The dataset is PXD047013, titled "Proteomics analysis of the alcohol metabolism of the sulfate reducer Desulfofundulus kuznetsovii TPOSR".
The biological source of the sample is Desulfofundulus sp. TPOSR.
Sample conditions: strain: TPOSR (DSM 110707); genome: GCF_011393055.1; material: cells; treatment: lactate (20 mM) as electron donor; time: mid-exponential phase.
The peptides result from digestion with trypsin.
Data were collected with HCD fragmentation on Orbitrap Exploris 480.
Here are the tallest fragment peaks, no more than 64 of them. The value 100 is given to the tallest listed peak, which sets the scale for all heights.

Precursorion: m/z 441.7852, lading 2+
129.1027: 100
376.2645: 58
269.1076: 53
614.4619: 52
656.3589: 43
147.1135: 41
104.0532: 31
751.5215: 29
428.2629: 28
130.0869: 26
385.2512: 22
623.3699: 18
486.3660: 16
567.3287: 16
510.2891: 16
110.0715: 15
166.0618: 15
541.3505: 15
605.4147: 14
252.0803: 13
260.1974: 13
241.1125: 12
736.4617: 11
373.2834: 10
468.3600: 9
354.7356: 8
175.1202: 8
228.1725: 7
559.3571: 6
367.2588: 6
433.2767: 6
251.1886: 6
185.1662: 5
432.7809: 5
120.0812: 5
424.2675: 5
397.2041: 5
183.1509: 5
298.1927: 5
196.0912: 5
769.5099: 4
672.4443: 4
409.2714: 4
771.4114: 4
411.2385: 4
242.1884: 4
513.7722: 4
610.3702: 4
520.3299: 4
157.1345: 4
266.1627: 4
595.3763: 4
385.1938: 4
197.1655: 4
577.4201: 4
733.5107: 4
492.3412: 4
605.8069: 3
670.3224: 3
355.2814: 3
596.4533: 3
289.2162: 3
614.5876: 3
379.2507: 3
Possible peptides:
1. MHKLLLK (confidence 0.99)
Molecular formula: C41H75N11O8S
Theoretical neutral mass: 881.5521 Da
Bonds covered: 6 of 6
Source protein: Dihydroorotase (pyrC, A0A1M6BSX6)
Protein positions: 1-7
Measured neutral mass: 881.556 Da
Fragment ions:
129.1027: 100 <y1-H2O>
376.2645: 58 <y6 2+>
269.1076: 53 <b2>
614.4619: 52 <y5>
656.3589: 43 <unassigned>
147.1135: 41 <y1>
104.0532: 31 <imm(M)>
751.5215: 29 <y6>
428.2629: 28 <unassigned>
130.0869: 26 <y1-NH3>
385.2512: 22 <unassigned>
623.3699: 18 <b5>
486.3660: 16 <y4>
567.3287: 16 <unassigned>
510.2891: 16 <b4>
110.0715: 15 <imm(H)>
166.0618: 15 <unassigned>
541.3505: 15 <unassigned>
605.4147: 14 <unassigned>
252.0803: 13 <unassigned>
260.1974: 13 <y2>
241.1125: 12 <a2>
736.4617: 11 <b6>
373.2834: 10 <y3>
468.3600: 9 <unassigned>
354.7356: 8 <unassigned>
175.1202: 8 <unassigned>
228.1725: 7 <unassigned>
559.3571: 6 <unassigned>
367.2588: 6 <unassigned>
433.2767: 6 <p-NH3 2+>
251.1886: 6 <unassigned>
185.1662: 5 <unassigned>
432.7809: 5 <p-H2O 2+>
120.0812: 5 <unassigned>
424.2675: 5 <unassigned>
397.2041: 5 <b3>
183.1509: 5 <unassigned>
298.1927: 5 <unassigned>
196.0912: 5 <unassigned>
769.5099: 4 <unassigned>
672.4443: 4 <unassigned>
409.2714: 4 <unassigned>
771.4114: 4 <unassigned>
411.2385: 4 <unassigned>
242.1884: 4 <y2-H2O>
513.7722: 4 <unassigned>
610.3702: 4 <unassigned>
520.3299: 4 <unassigned>
157.1345: 4 <unassigned>
266.1627: 4 <internal-HK>
595.3763: 4 <a5>
385.1938: 4 <unassigned>
197.1655: 4 <unassigned>
577.4201: 4 <unassigned>
733.5107: 4 <unassigned>
492.3412: 4 <unassigned>
605.8069: 3 <unassigned>
670.3224: 3 <unassigned>
355.2814: 3 <unassigned>
596.4533: 3 <unassigned>
289.2162: 3 <unassigned>
614.5876: 3 <unassigned>
379.2507: 3 <unassigned>